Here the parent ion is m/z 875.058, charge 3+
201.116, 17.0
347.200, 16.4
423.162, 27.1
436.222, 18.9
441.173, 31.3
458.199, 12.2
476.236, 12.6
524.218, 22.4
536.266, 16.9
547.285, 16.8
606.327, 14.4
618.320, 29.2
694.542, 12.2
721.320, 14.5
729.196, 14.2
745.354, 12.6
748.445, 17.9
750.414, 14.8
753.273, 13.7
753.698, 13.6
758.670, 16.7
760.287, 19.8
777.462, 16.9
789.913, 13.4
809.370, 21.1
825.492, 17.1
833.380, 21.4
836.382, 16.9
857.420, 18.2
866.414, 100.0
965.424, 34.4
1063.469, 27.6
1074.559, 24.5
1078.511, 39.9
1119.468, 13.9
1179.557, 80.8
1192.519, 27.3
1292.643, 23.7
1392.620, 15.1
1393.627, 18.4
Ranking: {"GQSNAM(+15.99)DGAQAALSLEDDSQAAETAR": 0.90}
Share of listed intensity explained: 21%
Backbone bonds with an ion: 7 of 25
From protein: Uncharacterized protein (TGME49_214140, S8EW31)
Measured neutral mass: 2622.152 Da
Fragment assignments: y3 (347.200), y5 (547.285), y6 (618.320), y10 (1063.469), y11 (1192.519), y13 (1392.620), b5 (458.199), b5-NH3 (441.173), y13 13C (1393.627)

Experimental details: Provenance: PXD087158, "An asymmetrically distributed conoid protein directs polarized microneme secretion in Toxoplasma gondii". Sample species: Toxoplasma gondii ME49. Experimental condition: extract: streptavidin enrichment of biotinylated proteins, in-gel tryptic digest. The protease here was trypsin.